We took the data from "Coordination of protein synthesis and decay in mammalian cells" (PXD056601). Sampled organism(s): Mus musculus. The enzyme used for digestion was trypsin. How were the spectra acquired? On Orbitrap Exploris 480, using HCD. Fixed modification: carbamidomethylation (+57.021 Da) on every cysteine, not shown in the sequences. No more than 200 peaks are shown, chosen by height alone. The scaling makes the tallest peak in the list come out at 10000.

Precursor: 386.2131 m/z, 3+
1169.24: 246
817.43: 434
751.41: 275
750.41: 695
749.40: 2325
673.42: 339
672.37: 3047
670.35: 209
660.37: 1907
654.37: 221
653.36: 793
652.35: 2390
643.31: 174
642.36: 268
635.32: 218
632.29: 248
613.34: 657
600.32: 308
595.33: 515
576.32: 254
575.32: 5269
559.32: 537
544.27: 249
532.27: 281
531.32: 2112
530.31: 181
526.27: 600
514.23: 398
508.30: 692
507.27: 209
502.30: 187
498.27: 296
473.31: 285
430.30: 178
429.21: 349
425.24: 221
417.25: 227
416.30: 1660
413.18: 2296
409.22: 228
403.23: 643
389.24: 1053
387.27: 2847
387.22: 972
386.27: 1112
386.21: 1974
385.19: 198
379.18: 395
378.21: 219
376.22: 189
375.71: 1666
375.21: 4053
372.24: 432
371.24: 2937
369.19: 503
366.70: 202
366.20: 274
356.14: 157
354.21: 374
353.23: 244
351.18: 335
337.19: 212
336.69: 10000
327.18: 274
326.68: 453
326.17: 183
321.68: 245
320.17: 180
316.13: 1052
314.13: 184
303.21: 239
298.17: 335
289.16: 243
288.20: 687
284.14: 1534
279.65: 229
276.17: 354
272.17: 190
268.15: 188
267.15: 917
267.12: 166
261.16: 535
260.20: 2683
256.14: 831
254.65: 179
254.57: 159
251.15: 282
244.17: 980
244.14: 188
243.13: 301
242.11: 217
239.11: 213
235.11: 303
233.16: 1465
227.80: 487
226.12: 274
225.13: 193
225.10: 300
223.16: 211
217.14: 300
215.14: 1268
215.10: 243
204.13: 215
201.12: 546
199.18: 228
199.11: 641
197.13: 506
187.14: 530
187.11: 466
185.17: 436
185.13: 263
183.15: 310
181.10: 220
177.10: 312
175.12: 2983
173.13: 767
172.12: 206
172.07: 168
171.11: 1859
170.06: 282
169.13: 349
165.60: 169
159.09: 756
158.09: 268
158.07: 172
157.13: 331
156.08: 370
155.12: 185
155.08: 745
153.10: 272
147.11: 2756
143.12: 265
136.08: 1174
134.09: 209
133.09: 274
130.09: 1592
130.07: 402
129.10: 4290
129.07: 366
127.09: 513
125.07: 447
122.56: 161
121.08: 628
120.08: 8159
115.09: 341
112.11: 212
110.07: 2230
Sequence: IFFPGSHPVR
How sure: confident
Alternatives: none
Formula: C56H81N15O12
Theoretical neutral mass: 1155.6189 Da
Error: -1.2 ppm
Cleavages seen: 7 of 9
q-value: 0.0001
Protein match: Histone-lysine N-methyltransferase SMYD3 (Smyd3, Q9CWR2)
Order not fixed by the main ion series: I1-F2, P8-V9
Assignments:
y1+	175.12
y3+	371.24
y4+	508.30
y4++	254.65
y5+	595.33
y5++	298.17
y6+	652.35
y6++	326.68
y7+	749.40
y7++	375.21
b2+	261.16
y1-NH3+	158.09
y3-H2O+	353.23
y3-NH3+	354.21
y5-H2O++	289.16
y6-NH3+	635.32
y7-H2O++	366.20
a2+	233.16
PGS internal	242.11
Imm-H	110.07
Imm-F	120.08
Imm-F isotope	121.08
y6++ isotope	327.18
y7-H2O++ isotope	366.70
y7++ isotope	375.71
y6+ isotope	653.36
y7+ isotope	750.41
y7+ 2nd isotope	751.41